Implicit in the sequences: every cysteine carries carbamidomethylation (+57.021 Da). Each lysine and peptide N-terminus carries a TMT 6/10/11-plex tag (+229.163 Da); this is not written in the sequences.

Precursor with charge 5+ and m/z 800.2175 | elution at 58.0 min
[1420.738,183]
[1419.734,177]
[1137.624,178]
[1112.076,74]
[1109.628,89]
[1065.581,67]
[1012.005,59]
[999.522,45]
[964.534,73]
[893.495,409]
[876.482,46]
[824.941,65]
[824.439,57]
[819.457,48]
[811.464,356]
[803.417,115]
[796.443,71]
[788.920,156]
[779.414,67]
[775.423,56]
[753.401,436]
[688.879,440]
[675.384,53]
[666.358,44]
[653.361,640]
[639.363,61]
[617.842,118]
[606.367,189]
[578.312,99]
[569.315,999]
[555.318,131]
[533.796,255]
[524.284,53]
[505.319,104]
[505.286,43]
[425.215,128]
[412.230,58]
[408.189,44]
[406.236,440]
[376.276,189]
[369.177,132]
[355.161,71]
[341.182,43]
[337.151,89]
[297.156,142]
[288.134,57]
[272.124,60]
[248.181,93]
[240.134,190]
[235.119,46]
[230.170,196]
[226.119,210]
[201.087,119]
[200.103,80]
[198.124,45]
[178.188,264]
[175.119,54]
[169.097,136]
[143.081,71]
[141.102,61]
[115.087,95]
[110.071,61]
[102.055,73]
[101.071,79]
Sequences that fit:
1) ARPAADPTGAPAAEAAQPQAQVAAHPEQTAPW[+3.9949]TEK | good
Modified residues: oxidation to kynurenine on W32; Chemical formula: C168[13C]8H276N48[15N]2O56; Monoisotopic mass: 3996.0495 Da; Mass error: +0.4 ppm; Share of listed intensity explained: 85%; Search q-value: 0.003; Precursor neutral mass: 3996.051 Da
Interpreted peaks: 569.315 is b10²⁺, 653.361 is b12²⁺, 688.879 is b13²⁺, 406.236 is b6²⁺, 753.401 is b14²⁺, 893.495 is y5, 811.464 is b6, 533.796 is b9²⁺, 226.119 is int. QP, 230.170 is whole tag, 240.134 is int. PAA, 376.276 is y1, 606.367 is y3, 1420.738 is y10 iso1, 1137.624 is b10, 1419.734 is y10, 788.920 is b15²⁺, 297.156 is int. AQP, 169.097 is int. PA, 369.177 is int. PAAE, 425.215 is int. AQPQ, 201.087 is int. AE, 617.842 is b11²⁺, 505.319 is y2, 115.087 is int. AA-CO, 1109.628 is a10, 337.151 is int. PEQ-H2O, 200.103 is int. AQ, 101.071 is imm Q, 964.534 is y6, 102.055 is imm E, 143.081 is int. AA, 796.443 is y4, 355.161 is int. PEQ, 779.414 is y4-NH3, 1065.581 is y7, 824.941 is b16²⁺ iso1, 141.102 is int. PA-CO, 110.071 is imm H, 272.124 is int. AAE, 288.134 is int. PW[+3.9949], 824.439 is b16²⁺, 524.284 is y7-H2O²⁺, 235.119 is int. HP, 198.124 is int. QP-CO, 505.286 is b8²⁺

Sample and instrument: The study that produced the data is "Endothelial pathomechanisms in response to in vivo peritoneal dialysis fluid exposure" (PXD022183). The sample analysed here came from Homo sapiens. The protein sample was treated with trypsin for digestion. MS2 spectra: HCD, acquired on Q Exactive.